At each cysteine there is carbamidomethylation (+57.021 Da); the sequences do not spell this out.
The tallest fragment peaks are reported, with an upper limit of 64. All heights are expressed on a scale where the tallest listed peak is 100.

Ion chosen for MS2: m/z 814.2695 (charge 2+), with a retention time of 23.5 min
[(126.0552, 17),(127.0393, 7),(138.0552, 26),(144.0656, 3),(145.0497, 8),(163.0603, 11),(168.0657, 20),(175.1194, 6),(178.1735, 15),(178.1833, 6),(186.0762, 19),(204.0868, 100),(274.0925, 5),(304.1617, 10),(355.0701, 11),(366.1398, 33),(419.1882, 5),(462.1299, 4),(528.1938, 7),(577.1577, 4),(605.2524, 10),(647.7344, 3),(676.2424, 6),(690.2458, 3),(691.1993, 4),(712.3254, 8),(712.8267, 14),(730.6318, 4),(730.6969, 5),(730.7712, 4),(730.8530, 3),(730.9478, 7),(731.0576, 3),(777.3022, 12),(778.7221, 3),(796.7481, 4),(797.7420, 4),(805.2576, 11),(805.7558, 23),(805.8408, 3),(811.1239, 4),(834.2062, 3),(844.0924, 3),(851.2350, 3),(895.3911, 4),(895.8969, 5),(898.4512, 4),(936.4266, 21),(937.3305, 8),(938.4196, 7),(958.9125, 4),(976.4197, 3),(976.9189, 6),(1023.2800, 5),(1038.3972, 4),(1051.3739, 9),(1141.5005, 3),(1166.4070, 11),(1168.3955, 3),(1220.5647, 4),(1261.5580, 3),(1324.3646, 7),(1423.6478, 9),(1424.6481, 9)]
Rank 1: CN[Deamidated]GQ[Deamidated]DNCGDGEDER [98%]
Elemental formula: C57H86N20O32S2 | Theoretical neutral mass: 1626.5158 Da | Explained intensity: 23% | Order not fixed by the main ion series: C1-Q4, G8-D9, G10-E11
Annotation:
[(126.0552, 17) "?",(127.0393, 7) "?",(138.0552, 26) "?",(144.0656, 3) "?",(145.0497, 8) "?",(163.0603, 11) "?",(168.0657, 20) "?",(175.1194, 6) "y1",(178.1735, 15) "?",(178.1833, 6) "?",(186.0762, 19) "?",(204.0868, 100) "?",(274.0925, 5) "?",(304.1617, 10) "y2",(355.0701, 11) "?",(366.1398, 33) "?",(419.1882, 5) "y3",(462.1299, 4) "b4",(528.1938, 7) "?",(577.1577, 4) "b5",(605.2524, 10) "y5",(647.7344, 3) "?",(676.2424, 6) "?",(690.2458, 3) "?",(691.1993, 4) "b6",(712.3254, 8) "?",(712.8267, 14) "?",(730.6318, 4) "?",(730.6969, 5) "?",(730.7712, 4) "?",(730.8530, 3) "?",(730.9478, 7) "?",(731.0576, 3) "?",(777.3022, 12) "y7",(778.7221, 3) "?",(796.7481, 4) "?",(797.7420, 4) "?",(805.2576, 11) "precursor-H2O 2+",(805.7558, 23) "precursor-NH3 2+",(805.8408, 3) "?",(811.1239, 4) "?",(834.2062, 3) "b7-NH3",(844.0924, 3) "?",(851.2350, 3) "b7",(895.3911, 4) "?",(895.8969, 5) "?",(898.4512, 4) "?",(936.4266, 21) "?",(937.3305, 8) "y8",(938.4196, 7) "?",(958.9125, 4) "?",(976.4197, 3) "?",(976.9189, 6) "?",(1023.2800, 5) "b9",(1038.3972, 4) "?",(1051.3739, 9) "y9",(1141.5005, 3) "?",(1166.4070, 11) "y10",(1168.3955, 3) "?",(1220.5647, 4) "?",(1261.5580, 3) "?",(1324.3646, 7) "b12",(1423.6478, 9) "?",(1424.6481, 9) "?"]

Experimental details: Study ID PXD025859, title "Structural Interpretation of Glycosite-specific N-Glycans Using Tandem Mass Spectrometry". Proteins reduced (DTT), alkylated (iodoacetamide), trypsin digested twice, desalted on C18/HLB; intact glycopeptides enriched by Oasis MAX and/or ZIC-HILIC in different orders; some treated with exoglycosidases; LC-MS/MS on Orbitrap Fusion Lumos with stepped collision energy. Sample details: organism: Mus musculus; material: brain; treatment: untreated; extract: MAX glycopeptide enrichment. The protein sample was treated with trypsin for digestion. Acquisition details: instrument Orbitrap Fusion Lumos, fragmentation HCD.